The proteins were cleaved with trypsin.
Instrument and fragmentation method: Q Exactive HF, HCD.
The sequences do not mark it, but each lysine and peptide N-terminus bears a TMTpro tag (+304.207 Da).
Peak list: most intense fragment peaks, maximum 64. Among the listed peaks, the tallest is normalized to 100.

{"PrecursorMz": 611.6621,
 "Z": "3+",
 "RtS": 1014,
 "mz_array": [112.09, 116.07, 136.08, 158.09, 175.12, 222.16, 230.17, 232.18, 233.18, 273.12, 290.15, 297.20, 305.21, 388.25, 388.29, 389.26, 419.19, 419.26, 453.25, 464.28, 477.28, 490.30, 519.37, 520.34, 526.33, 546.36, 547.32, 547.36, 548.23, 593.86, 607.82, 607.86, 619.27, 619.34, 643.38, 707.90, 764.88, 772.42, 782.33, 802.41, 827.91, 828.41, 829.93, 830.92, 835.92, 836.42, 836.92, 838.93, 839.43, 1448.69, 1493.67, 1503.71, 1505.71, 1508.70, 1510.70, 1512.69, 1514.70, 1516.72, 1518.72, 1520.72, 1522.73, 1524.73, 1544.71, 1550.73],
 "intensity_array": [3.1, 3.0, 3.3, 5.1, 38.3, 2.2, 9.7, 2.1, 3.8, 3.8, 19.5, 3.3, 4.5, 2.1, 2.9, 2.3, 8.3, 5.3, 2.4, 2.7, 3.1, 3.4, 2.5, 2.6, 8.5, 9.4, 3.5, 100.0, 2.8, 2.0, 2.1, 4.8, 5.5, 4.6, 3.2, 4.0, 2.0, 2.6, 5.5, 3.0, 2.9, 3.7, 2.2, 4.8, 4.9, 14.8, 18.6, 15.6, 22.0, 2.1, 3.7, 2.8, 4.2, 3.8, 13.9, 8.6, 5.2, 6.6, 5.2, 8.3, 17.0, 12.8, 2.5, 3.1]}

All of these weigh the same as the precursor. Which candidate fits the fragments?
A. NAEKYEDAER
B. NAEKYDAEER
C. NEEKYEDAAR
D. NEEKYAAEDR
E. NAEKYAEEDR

Choice E (NAEKYAEEDR). Matched b and y ions per candidate: 10 for A, 10 for B, 3 for C, 7 for D and 16 for E.

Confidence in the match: 99%
Fragment ions: 112.09 = Imm-R-NH3, 136.08 = Imm-Y, 158.09 = y1-NH3, 175.12 = y1, 273.12 = y2-NH3, 290.15 = y2, 305.21 = cleaved tag, 419.19 = y3, 419.26 = b1, 490.30 = b2, 526.33 = b4²⁺, 548.23 = y4, 607.82 = y7²⁺, 607.86 = b5²⁺, 619.27 = y5, 619.34 = b3, 643.38 = b6²⁺, 707.90 = b7²⁺, 772.42 = b8²⁺, 782.33 = y6, 829.93 = b9²⁺